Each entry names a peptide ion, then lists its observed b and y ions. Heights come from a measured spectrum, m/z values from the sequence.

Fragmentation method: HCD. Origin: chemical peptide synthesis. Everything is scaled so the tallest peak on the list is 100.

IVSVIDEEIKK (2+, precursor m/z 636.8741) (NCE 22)
1159.6569 ... 2 = y(10)+
1126.6354 ... 2 = b(10)+
1060.5885 ... 100 = y(9)+
998.5405 ... 3 = b(9)+
973.5565 ... 11 = y(8)+
885.4564 ... 3 = b(8)+
874.4880 ... 32 = y(7)+
761.4039 ... 22 = y(6)+
646.3770 ... 13 = y(5)+
627.3712 ... 13 = b(6)+
580.3321 ... 23 = y(10)++
530.7979 ... 72 = y(9)++
512.3442 ... 5 = b(5)+
487.2819 ... 2 = y(8)++
399.2602 ... 10 = b(4)+
388.2918 ... 3 = y(3)+
300.1918 ... 11 = b(3)+
275.2078 ... 6 = y(2)+
213.1598 ... 50 = b(2)+
147.1128 ... 7 = y(1)+

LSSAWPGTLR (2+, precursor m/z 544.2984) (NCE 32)
974.5054 ... 12 = y(9)+
887.4734 ... 20 = y(8)+
800.4413 ... 9 = y(7)+
729.4042 ... 22 = y(6)+
545.2719 ... 4 = b(5)+
543.3250 ... 100 = y(5)+
446.2722 ... 4 = y(4)+
365.2057 ... 4 = y(6)++
359.1925 ... 3 = b(4)+
288.1554 ... 2 = b(3)+
272.1661 ... 5 = y(5)++
201.1234 ... 11 = b(2)+
175.1190 ... 4 = y(1)+

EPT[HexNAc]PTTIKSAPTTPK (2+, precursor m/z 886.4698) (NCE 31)
1241.7100 ... 38 = y(12)+
1043.6095 ... 7 = y(10)+
942.5618 ... 6 = y(9)+
829.4778 ... 29 = y(8)+
701.3828 ... 28 = y(7)+
621.3586 ... 89 = y(12)++
543.3137 ... 30 = y(5)+
446.2609 ... 37 = y(4)+
345.2133 ... 7 = y(3)+
244.1656 ... 100 = y(2)+

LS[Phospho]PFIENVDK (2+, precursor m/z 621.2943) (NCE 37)
961.4989 ... 23 = y(8)+
864.4462 ... 100 = y(7)+
717.3777 ... 94 = y(6)+
604.2937 ... 77 = y(5)+
481.2531 ... 11 = y(8)++
475.2511 ... 52 = y(4)+
361.2082 ... 20 = y(3)+
281.0897 ... 18 = b(2)+
262.1397 ... 52 = y(2)+
147.1128 ... 32 = y(1)+

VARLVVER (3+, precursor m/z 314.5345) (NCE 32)
615.3824 ... 37 = y(5)+
539.3664 ... 23 = b(5)+
502.2984 ... 26 = y(4)+
440.2980 ... 27 = b(4)+
421.7640 ... 100 = y(7)++
403.2299 ... 50 = y(3)+
386.2454 ... 10 = y(6)++
327.2139 ... 30 = b(3)+
304.1616 ... 25 = y(2)+
270.1868 ... 2 = b(5)++
175.1190 ... 90 = y(1)+
171.1128 ... 2 = b(2)+
164.1106 ... 3 = b(3)++

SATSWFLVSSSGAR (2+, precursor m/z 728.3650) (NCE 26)
1297.6536 ... 3 = y(12)+
1196.6058 ... 17 = y(11)+
1109.5739 ... 34 = y(10)+
923.4945 ... 100 = y(9)+
892.4564 ... 2 = b(8)+
793.3879 ... 3 = b(7)+
776.4261 ... 72 = y(8)+
680.3038 ... 9 = b(6)+
663.3420 ... 68 = y(7)+
564.2736 ... 71 = y(6)+
555.2905 ... 3 = y(10)++
533.2354 ... 5 = b(5)+
477.2416 ... 20 = y(5)+
390.2096 ... 10 = y(4)+
347.1561 ... 3 = b(4)+
303.1775 ... 9 = y(3)+
260.1241 ... 9 = b(3)+
175.1190 ... 6 = y(1)+
159.0764 ... 10 = b(2)+

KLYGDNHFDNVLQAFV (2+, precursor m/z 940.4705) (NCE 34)
1416.6907 ... 11 = b(12)+
1303.6066 ... 20 = b(11)+
1204.5382 ... 9 = b(10)+
1090.4952 ... 10 = b(9)+
975.4683 ... 7 = b(8)+
881.9310 ... 2 = b(15)++
828.3999 ... 14 = b(7)+
808.3968 ... 21 = b(14)++
772.8782 ... 23 = b(13)++
708.8489 ... 36 = b(12)++
691.3409 ... 6 = b(6)+
652.3069 ... 100 = b(11)++
602.7727 ... 91 = b(10)++
577.2980 ... 6 = b(5)+
545.7513 ... 15 = b(9)++
488.2378 ... 3 = b(8)++
464.2504 ... 3 = y(4)+
405.2496 ... 7 = b(3)+
336.1918 ... 2 = y(3)+
265.1547 ... 27 = y(2)+
242.1863 ... 6 = b(2)+
118.0863 ... 3 = y(1)+

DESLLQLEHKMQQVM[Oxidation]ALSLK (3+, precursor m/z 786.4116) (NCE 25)
1065.5211 ... 13 = b(9)+
1057.0790 ... 52 = y(18)++
1049.5190 ... 22 = b(18)++
1013.5630 ... 22 = y(17)++
1006.0030 ... 9 = b(17)++
957.0210 ... 100 = y(16)++
949.4609 ... 9 = b(16)++
913.9424 ... 9 = b(15)++
900.4789 ... 87 = y(15)++
840.4247 ... 9 = b(14)++
836.4496 ... 52 = y(14)++
779.9077 ... 39 = y(13)++
726.8612 ... 17 = b(12)++
715.3864 ... 43 = y(12)++
686.3356 ... 22 = b(6)+
678.3855 ... 9 = y(6)+
662.8319 ... 17 = b(11)++
646.8569 ... 17 = y(11)++
558.2770 ... 17 = b(5)+
445.1929 ... 9 = b(4)+
332.1089 ... 30 = b(3)+
260.1969 ... 4 = y(2)+
245.0768 ... 22 = b(2)+
147.1128 ... 17 = y(1)+

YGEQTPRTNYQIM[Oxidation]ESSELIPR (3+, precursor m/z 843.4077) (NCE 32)
1451.6914 ... 13 = b(12)+
1338.6073 ... 49 = b(11)+
1210.5487 ... 26 = b(10)+
1190.6085 ... 21 = y(10)+
1183.0763 ... 15 = y(20)++
1090.0442 ... 13 = y(18)++
1077.5245 ... 49 = y(9)+
1047.4854 ... 26 = b(9)+
1026.0149 ... 21 = y(17)++
975.4911 ... 31 = y(16)++
930.4891 ... 87 = y(8)+
907.9044 ... 10 = b(15)++
832.3948 ... 21 = b(7)+
801.4465 ... 72 = y(7)+
726.3493 ... 10 = b(12)++
714.4145 ... 59 = y(6)+
669.8073 ... 21 = b(11)++
627.3824 ... 13 = y(5)+
605.7780 ... 18 = b(10)++
579.2409 ... 15 = b(5)+
498.3398 ... 31 = y(4)+
385.2558 ... 18 = y(3)+
350.1347 ... 31 = b(3)+
272.1717 ... 100 = y(2)+
221.0921 ... 33 = b(2)+
175.1190 ... 41 = y(1)+

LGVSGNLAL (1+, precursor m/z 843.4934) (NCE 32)
730.4094 ... 14 = y(8)+
712.3988 ... 26 = b(8)+
641.3617 ... 81 = b(7)+
528.2776 ... 100 = b(6)+
414.2347 ... 12 = b(5)+
357.2133 ... 31 = b(4)+
270.1812 ... 14 = b(3)+
171.1128 ... 24 = b(2)+
132.1019 ... 10 = y(1)+

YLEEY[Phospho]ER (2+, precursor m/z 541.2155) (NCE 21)
918.3605 ... 30 = y(6)+
805.2764 ... 100 = y(5)+
676.2338 ... 44 = y(4)+
547.1912 ... 18 = y(3)+
535.2399 ... 3 = b(4)+
459.6839 ... 25 = y(6)++
406.1973 ... 28 = b(3)+
403.1418 ... 15 = y(5)++
304.1616 ... 7 = y(2)+
277.1547 ... 95 = b(2)+
175.1190 ... 8 = y(1)+

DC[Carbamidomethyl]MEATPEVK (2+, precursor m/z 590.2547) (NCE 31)
904.4445 ... 68 = y(8)+
773.4039 ... 56 = y(7)+
644.3614 ... 48 = y(6)+
573.3243 ... 28 = y(5)+
536.1479 ... 6 = b(4)+
532.7412 ... 3 = y(9)++
472.2766 ... 100 = y(4)+
407.1053 ... 13 = b(3)+
375.2238 ... 7 = y(3)+
276.0649 ... 97 = b(2)+
246.1812 ... 30 = y(2)+
147.1128 ... 17 = y(1)+

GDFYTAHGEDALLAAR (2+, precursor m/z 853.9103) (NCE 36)
1387.6964 ... 5 = y(13)+
1277.5433 ... 3 = b(12)+
1224.6332 ... 24 = y(12)+
1164.4592 ... 3 = b(11)+
1123.5854 ... 31 = y(11)+
1093.4221 ... 3 = b(10)+
1052.5483 ... 51 = y(10)+
915.4894 ... 100 = y(9)+
858.4680 ... 14 = y(8)+
849.3526 ... 1 = b(8)+
792.3311 ... 3 = b(7)+
767.8860 ... 3 = y(14)++
729.4254 ... 18 = y(7)+
655.2722 ... 2 = b(6)+
614.3984 ... 55 = y(6)+
612.8202 ... 5 = y(12)++
584.2351 ... 4 = b(5)+
562.2964 ... 4 = y(11)++
543.3613 ... 6 = y(5)+
526.7778 ... 45 = y(10)++
483.1874 ... 2 = b(4)+
430.2773 ... 8 = y(4)+
320.1241 ... 25 = b(3)+
317.1932 ... 10 = y(3)+
246.1561 ... 6 = y(2)+
175.1190 ... 21 = y(1)+
173.0557 ... 3 = b(2)+